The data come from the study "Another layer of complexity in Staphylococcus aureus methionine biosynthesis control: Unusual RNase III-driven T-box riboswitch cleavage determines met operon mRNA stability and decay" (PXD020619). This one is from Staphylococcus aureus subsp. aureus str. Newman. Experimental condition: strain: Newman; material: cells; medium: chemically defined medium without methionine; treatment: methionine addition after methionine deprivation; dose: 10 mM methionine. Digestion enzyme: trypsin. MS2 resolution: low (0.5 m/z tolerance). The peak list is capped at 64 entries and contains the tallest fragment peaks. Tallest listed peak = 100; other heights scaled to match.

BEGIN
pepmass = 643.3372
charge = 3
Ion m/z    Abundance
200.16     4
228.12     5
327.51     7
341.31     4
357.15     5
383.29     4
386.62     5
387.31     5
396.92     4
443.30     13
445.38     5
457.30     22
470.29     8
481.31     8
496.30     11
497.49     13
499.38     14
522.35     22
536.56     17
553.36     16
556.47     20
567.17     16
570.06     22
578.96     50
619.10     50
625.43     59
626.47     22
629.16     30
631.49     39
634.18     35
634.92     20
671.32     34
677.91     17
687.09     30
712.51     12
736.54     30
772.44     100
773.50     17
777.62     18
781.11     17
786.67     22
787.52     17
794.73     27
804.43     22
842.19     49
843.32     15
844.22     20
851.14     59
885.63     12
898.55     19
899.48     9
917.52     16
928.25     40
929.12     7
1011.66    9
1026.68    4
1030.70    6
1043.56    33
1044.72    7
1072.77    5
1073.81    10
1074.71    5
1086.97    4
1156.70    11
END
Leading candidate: NLESQKDDLITDVPVNK [99%]
PTMs: none
Molecular formula: C82H138N22O31
Intensity explained: 46%
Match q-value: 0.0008
Source protein: ABC transporter, substrate-binding protein (NWMN_0173, A0A0H3KDN6)
Residues: 217-233
Organism: Staphylococcus aureus
Residues whose order the peaks leave open: N1-L2, S4-L9, P14-K17
Ion assignments:
a2: 200.16
b2: 228.12
b3: 357.15
y8++: 443.30
y4: 457.30
b9++: 522.35
y5: 556.47
b10++: 578.96
b11++: 629.16
y6: 671.32
b12-H2O++: 677.91
b12++: 687.09
b13++: 736.54
y7: 772.44
y7 13C: 773.50
y14-H2O++: 777.62
y14++: 786.67
y15++: 851.14
y8: 885.63
y16-H2O++: 898.55
b9: 1043.56
b9 13C: 1044.72
b10: 1156.70